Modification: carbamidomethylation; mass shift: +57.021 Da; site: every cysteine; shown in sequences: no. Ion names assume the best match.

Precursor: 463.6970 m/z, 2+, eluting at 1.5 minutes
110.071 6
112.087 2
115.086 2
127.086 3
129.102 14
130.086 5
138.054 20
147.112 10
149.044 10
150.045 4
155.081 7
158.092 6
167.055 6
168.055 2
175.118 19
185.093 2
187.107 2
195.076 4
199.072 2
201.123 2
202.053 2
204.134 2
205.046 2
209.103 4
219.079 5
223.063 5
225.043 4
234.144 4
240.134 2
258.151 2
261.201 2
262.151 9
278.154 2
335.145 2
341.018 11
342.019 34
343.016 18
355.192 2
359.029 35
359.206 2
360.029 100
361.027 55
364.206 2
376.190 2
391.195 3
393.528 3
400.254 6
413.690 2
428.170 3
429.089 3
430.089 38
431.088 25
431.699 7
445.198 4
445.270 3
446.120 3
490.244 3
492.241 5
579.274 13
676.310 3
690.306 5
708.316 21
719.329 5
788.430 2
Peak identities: 112.09 is R-NH3 immonium; 155.08 is b2-CH4SO; 158.09 is y1-NH3; 175.12 is y1; 219.08 is b2; 262.15 is y2; 391.20 is y3; 431.70 is precursor-CH4SO(2+); 492.24 is y4; 579.27 is y5; 690.31 is y6-H2O; 708.32 is y6
Peptide call: AM[Oxidation]ESTESR, 90%
Elemental formula: C34H59N11O17S | Precursor error: -1.8 ppm | Share of listed intensity explained: 17% | Bonds covered: 6 of 7 | Protein match: Double-stranded RNA-specific adenosine deaminase (ADAR, P55265) | Taxon: Homo sapiens | Precursor neutral mass: 925.379 Da

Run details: The sample was prepared from Homo sapiens. Sample conditions: strain: HEK293T; material: cells; genotype: overexpression of Flag-tagged Amuc_2172; treatment: bait: Flag-Amuc_2172; extract: anti-Flag immunoprecipitation. Digestion protease: trypsin. Instrument: Orbitrap Fusion Lumos, HCD.